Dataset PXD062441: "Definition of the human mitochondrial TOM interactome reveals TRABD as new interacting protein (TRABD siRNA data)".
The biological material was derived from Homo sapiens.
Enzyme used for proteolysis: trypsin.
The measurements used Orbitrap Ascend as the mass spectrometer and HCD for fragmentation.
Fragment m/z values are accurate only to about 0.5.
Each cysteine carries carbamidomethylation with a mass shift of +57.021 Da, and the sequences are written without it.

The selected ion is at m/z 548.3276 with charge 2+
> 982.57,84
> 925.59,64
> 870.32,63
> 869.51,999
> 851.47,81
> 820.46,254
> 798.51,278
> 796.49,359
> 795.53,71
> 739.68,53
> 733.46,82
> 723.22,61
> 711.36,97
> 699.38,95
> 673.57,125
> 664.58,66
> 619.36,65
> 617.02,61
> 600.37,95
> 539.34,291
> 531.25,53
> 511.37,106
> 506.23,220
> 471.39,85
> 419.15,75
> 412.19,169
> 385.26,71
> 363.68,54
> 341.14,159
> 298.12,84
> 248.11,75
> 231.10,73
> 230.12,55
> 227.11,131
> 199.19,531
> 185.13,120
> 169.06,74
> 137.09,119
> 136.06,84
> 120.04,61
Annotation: 341.14 (y_3), 412.19 (y_4), 511.37 (y_5), 711.36 (y_7), 798.51 (y_8), 869.51 (y_9), 982.57 (y_10), 227.11 (b_2), 298.12 (b_3), 385.26 (b_4), 137.09 (y_1-18), 851.47 (y_9-18), 199.19 (a_2), 539.34 (prec-18^2), 870.32 (y_9 M+1)
Call: LIASSLVAGEK(+8.01)
ID confidence: 0.99
Other candidates: nothing close
PTMs: a heavy SILAC label on K11 | Share of listed intensity explained: 57% | Bond coverage: 7 of 10 | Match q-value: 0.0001 | Neutral mass: 1094.641 Da | Order taken from the database: S5-L6, G9-K11